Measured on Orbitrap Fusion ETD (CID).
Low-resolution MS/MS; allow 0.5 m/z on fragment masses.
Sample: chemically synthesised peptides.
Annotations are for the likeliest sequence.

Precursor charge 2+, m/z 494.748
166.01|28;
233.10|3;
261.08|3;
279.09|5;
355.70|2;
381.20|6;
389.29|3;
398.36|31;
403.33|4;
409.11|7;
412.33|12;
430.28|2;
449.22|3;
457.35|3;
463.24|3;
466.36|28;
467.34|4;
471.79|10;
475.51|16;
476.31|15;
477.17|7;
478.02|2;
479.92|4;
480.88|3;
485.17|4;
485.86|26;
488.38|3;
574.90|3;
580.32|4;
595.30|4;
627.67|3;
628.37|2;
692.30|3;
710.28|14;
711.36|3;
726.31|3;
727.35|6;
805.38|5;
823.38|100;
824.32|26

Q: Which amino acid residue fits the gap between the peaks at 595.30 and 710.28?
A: Gap of 114.98 observed, consistent with residue mass 115.03 for aspartate (D).

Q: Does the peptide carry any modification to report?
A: No modifications to list.

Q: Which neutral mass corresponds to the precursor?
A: Result 987.481 Da; calc: (m/z − 1.00728) × 2.

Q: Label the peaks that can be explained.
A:
823.38 → b7
166.01 → y1
824.32 → b7 isotope
485.86 → p-H2O^2
710.28 → b6
412.33 → b7^2
409.11 → b4
381.20 → a4
805.38 → b7-H2O
279.09 → y2
580.32 → y4
595.30 → b5
711.36 → b6 isotope
261.08 → y2-H2O
692.30 → b6-H2O

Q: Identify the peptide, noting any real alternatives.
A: LGTHWDIF
How sure: very strong

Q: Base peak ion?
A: Ion b7 is the peak at m/z 823.38: the first 7 residues (LGTHWDI), charge 1+.